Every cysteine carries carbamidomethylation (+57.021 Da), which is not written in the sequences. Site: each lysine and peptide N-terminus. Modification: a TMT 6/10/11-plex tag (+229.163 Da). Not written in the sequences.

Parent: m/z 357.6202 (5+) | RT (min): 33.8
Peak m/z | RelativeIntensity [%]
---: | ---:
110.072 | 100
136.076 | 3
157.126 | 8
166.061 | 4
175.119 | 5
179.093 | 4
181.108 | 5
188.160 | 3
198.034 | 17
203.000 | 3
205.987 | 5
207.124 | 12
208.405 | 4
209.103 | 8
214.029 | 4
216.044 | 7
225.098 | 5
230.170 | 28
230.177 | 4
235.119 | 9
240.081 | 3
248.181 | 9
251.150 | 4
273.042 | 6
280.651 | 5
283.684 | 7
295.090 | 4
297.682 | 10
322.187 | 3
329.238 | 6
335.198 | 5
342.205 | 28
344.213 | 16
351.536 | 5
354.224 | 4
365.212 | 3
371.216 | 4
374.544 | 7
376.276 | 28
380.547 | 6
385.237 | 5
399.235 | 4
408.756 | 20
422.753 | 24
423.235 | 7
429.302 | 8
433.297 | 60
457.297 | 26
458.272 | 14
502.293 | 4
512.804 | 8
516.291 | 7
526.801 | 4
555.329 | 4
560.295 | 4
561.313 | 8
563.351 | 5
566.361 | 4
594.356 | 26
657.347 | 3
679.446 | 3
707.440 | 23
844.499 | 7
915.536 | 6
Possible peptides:
* NIHLHAHSLVGK	0.99
Modifications: only the fixed ones
Elemental formula: C75[13C]8H136N22[15N]2O19
Precursor mass error: +1.3 ppm
Explained intensity: 63%
Backbone bonds with an ion: 10 of 11
Species: Homo sapiens
Precursor neutral mass: 1783.065 Da
Fragment annotation: immonium H at 110.072, HA-28 internal at 181.108, HA internal at 209.103, HS internal at 225.098, cleaved tag at 230.170, IH internal at 251.150, b3^2+ at 297.682, LHA internal at 322.187, b1 at 344.213, b7^3+ at 351.536, b4^2+ at 354.224, y1 at 376.276, b8^3+ at 380.547, b5^2+ at 422.753, a2 at 429.302, y2 at 433.297, b2 at 457.297, b6^2+ at 458.272, b7^2+ at 526.801, b8-18^2+ at 561.313, a3 at 566.361, b3 at 594.356, a4 at 679.446, b4 at 707.440, b5 at 844.499, b6 at 915.536

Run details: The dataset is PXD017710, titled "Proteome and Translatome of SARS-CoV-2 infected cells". The material is from Homo sapiens. Sample details: run type: fraction series; material: cells; fraction: 8. Cleavage enzyme: trypsin. Run on Q Exactive HF, fragmented with HCD.